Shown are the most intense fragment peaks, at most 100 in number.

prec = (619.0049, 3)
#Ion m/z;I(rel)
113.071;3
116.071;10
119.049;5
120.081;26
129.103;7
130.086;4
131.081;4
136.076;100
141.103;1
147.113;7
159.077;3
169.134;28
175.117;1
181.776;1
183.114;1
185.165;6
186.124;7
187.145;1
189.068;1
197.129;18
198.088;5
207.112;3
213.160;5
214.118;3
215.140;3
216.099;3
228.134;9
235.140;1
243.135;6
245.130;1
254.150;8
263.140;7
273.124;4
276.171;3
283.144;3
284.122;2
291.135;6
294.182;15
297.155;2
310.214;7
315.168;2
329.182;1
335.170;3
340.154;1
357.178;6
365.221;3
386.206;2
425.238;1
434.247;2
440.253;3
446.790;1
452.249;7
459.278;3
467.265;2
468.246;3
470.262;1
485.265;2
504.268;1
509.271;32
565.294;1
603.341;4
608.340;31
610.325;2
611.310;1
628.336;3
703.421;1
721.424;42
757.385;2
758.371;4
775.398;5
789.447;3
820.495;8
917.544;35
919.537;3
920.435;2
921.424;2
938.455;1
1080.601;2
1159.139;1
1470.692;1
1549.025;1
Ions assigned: 120.081 immonium F, 129.103 y1-H2O, 130.086 y1-NH3, 131.081 a2, 136.076 immonium Y, 147.113 y1, 159.077 b2, 169.134 internal PV-CO, 183.114 y3++, 185.165 internal VL-CO, 186.124 internal NV-CO, 187.145 internal TL-CO, 197.129 internal PV, 198.088 internal GSA-H2O, 213.160 internal VL, 214.118 internal NV, 215.140 internal TL, 216.099 internal GSA, 228.134 internal LN, 243.135 internal VE(me), 254.150 b3-H2O, 263.140 internal E(me)F-CO, 273.124 internal E(me)F-H2O, 276.171 y2-H2O, 291.135 internal E(me)F, 294.182 y2, 310.214 internal PVL, 315.168 internal VGSA, 329.182 internal TLN, 357.178 internal NVE(me), 365.221 y3, 386.206 b4, 434.247 y4-H2O, 452.249 y4, 459.278 y9++, 467.265 b5-H2O, 468.246 b5-NH3, 470.262 internal LNVE(me), 485.265 b5, 509.271 y5, 608.340 y6, 610.325 b6-H2O, 611.310 b6-NH3, 628.336 b6, 703.421 y7-H2O, 721.424 y7, 757.385 b7-H2O, 758.371 b7-NH3, 775.398 b7, 820.495 y8, 917.544 y9, 921.424 b8-NH3, 938.455 b8, 1080.601 y10
Best hit: GTLNVE(me)FYPVLVGSAFK
Reliability: 0.90
Modifications: methylation on E6
Theoretical neutral mass: 1853.9927 Da
Error: +0.1 ppm
Matched intensity: 89%
Species: Bacillus subtilis
Precursor neutral mass: 1853.993 Da
Stretches of unproven order: G1-T2, L3-N4

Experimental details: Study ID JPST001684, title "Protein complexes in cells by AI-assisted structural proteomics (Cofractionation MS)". The sample originates from Bacillus subtilis subsp. subtilis str. 168. The sample: strain: 168. The digestion used trypsin. Acquired on Q Exactive.